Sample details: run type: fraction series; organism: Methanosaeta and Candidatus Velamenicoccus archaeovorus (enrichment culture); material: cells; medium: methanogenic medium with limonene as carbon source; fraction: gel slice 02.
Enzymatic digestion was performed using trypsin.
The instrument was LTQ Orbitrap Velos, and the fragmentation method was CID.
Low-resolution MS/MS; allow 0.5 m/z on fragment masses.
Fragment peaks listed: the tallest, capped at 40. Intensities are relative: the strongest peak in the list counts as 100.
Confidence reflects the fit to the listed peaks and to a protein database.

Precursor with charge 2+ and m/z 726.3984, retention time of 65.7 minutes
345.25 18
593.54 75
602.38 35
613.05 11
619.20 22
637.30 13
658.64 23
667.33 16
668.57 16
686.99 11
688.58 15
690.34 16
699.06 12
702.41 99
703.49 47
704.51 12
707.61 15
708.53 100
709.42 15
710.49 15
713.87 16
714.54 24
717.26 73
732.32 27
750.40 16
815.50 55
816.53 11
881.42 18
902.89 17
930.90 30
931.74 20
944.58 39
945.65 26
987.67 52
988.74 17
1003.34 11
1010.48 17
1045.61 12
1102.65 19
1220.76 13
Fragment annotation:
- 702.41: y6
- 593.54: y11-H2O++
- 717.26: p-H2O++
- 815.50: y7
- 703.49: y6 isotope
- 944.58: y8
- 602.38: y11++
- 732.32: b7-H2O
- 945.65: y8 isotope
- 619.20: b6-H2O
- 1102.65: y10
- 345.25: y3
- 750.40: b7
- 637.30: b6
- 1220.76: b11
- 1045.61: y9
- 816.53: y7 isotope
Peptide: FTTGTELPLFIGR
Probability: 0.99
PTMs: none
Molecular formula: C68H106N16O19
Precursor mass error: +0.2 ppm
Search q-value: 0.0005
Stretches of unproven order: F1-T2, P8-F10, G12-R13